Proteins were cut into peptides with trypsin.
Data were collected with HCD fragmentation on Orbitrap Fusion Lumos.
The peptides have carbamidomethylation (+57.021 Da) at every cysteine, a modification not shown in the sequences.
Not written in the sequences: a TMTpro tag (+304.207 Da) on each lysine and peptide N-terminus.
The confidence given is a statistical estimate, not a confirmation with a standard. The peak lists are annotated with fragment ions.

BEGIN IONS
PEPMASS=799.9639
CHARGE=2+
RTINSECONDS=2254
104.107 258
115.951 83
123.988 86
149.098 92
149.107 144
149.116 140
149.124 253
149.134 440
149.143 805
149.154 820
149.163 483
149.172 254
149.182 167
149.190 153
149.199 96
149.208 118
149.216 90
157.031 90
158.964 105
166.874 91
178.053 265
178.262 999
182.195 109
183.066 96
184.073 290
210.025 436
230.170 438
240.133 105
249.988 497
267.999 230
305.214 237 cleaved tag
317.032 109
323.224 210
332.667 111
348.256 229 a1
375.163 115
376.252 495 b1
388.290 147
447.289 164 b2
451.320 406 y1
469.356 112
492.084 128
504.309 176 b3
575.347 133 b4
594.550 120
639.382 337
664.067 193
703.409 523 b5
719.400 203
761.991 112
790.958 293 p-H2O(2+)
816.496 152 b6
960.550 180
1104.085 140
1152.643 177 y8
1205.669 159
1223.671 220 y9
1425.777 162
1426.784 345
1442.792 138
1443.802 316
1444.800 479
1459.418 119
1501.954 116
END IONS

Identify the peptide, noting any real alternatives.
{"AAGAQIQGM(+15.99)K": "99%"}